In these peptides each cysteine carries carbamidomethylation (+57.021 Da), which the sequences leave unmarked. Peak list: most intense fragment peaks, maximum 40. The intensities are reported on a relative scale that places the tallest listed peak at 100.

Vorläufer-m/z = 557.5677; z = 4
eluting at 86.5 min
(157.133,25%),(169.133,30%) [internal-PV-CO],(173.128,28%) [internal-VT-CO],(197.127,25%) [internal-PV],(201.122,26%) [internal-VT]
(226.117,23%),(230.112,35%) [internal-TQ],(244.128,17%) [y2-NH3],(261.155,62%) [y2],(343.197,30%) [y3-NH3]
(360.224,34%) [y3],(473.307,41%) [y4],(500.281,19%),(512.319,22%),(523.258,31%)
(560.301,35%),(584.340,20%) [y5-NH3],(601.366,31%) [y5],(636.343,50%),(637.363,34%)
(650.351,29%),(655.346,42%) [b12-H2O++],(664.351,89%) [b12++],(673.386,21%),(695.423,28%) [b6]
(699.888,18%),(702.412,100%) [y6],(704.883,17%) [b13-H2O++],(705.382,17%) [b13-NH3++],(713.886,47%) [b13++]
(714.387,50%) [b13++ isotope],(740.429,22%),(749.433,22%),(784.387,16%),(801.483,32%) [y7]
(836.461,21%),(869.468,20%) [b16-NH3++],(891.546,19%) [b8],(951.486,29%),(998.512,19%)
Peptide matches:
1. RPVVKDPVYGSEVVTQLVNK, 90%
Theoretical neutral mass: 2226.2372 Da
Precursor mass error: +2.0 ppm
Share of listed intensity explained: 66%

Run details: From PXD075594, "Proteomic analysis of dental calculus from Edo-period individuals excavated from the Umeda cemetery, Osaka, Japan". Conditions of this sample: organism: Homo sapiens; material: dental calculus (archaeological). The protein sample was treated with trypsin for digestion. Acquired on Q Exactive Plus with HCD.